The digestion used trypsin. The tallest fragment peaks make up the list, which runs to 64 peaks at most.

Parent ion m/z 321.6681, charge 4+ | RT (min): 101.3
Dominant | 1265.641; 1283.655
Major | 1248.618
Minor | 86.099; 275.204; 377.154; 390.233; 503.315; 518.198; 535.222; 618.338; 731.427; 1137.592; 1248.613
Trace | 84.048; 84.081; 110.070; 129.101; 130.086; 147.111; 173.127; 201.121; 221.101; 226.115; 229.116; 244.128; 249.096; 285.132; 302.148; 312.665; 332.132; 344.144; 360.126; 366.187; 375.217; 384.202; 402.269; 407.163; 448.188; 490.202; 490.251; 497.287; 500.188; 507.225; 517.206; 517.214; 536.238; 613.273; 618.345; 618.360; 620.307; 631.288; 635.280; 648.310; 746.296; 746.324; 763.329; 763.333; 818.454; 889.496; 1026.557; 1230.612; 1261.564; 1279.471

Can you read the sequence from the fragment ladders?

In neutral form, the 4+ precursor at m/z 321.6681 has a mass of 1282.643 Da.

The y series is read from the C-terminus and starts from water plus a proton (19.018):
y1 147.111: +128.093 = K
y2 275.204: +128.093 = K
y3 390.233: +115.029 = D
y4 503.315: +113.082 = L/I
y5 618.345: +115.030 = D
y6 731.427: +113.082 = L/I
y7 818.454: +87.027 = S
y8 889.496: +71.042 = A
y9 1026.557: +137.061 = H
The gap from the last y ion to the whole peptide (MH+) is 257.09, which corresponds to maybe C(+57.02) + P, or E + Q; order not shown

These steps get as far as [257.09 Da]HASLDLDKK, leaving the gaps open. Mass does not tell L from I, so L stands for either.

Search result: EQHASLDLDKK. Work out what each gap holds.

257.09 Da is EQ, whose residues add up to 257.101.
Whole peptide: calculated 1282.652 Da, measured 1282.643.

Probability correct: 0.99
Marked peaks: p at 1283.655, y4 at 503.315, y10-NH3 at 1137.592, y3 at 390.233, b5-H2O at 535.222, y2 at 275.204, immonium L/I at 86.099, y6 at 731.427, b3-H2O at 377.154, y5 at 618.345, y7 at 818.454, y9 at 1026.557, y1-H2O at 129.101, b6-H2O at 648.310, immonium H at 110.070, b7-H2O at 763.333, y8 at 889.496, y1 at 147.111, b4-H2O at 448.188, immonium K-NH3 at 84.081, y1-NH3 at 130.086, int(DLD) at 344.144